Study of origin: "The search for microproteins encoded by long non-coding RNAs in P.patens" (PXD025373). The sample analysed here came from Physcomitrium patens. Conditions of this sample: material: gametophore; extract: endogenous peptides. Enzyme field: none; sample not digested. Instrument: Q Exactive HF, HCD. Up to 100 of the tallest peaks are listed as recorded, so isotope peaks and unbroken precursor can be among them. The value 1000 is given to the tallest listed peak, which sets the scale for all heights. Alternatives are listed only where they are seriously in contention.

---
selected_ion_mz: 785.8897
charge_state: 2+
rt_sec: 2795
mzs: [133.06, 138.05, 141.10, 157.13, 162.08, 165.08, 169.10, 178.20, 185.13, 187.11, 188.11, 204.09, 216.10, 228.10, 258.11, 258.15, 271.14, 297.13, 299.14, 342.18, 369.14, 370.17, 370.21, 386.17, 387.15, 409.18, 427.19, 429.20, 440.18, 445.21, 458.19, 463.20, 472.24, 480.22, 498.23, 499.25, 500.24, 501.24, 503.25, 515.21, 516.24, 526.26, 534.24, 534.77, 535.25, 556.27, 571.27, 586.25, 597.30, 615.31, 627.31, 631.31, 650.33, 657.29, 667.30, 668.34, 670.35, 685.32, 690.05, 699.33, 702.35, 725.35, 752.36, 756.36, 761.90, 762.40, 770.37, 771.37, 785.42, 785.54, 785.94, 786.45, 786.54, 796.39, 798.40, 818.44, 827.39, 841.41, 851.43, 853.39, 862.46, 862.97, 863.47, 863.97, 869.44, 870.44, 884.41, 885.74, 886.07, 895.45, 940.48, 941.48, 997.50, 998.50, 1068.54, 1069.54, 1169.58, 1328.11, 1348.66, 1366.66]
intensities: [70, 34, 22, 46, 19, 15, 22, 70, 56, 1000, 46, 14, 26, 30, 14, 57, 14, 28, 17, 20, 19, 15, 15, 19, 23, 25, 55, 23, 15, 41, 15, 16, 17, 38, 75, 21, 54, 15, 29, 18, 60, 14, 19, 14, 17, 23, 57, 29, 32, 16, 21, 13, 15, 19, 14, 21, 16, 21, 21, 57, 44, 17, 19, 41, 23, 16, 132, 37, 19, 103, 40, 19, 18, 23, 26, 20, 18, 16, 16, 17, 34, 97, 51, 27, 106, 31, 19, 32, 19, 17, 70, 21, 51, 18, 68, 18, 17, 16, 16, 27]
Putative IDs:
#1 AIEDAAQAVAGATGSAPA | 99%
PTMs: none; Elemental formula: C65H107N19O26; Mass error: +0.9 ppm; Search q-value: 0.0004
Marked peaks: 187.11 [y2]; 258.15 [y3]; 503.25 [y6]; 631.31 [y8]; 702.35 [y9]; 185.13 [b2]; 429.20 [b4]; 500.24 [b5]; 571.27 [b6]; 699.33 [b7]; 770.37 [b8]; 869.44 [b9]; 940.48 [b10]; 997.50 [b11]; 1068.54 [b12]; 1169.58 [b13]; 169.10 [y2-H2O]; 556.27 [y7-H2O]; 752.36 [b8-H2O]; 851.43 [b9-H2O]; 1366.66 [b16-H2O]; 157.13 [a2]; 472.24 [a5]; 216.10 [internal GSA]; 258.11 [internal DAA]; 271.14 [internal AAQ]; 342.18 [internal AAQA]; 370.21 [internal AQAV]; 386.17 [internal DAAQ]; 387.15 [internal EDAA]; 188.11 [y2 13C]; 501.24 [b5 13C]; 771.37 [b8 13C]; 870.44 [b9 13C]; 941.48 [b10 13C]; 998.50 [b11 13C]; 1069.54 [b12 13C]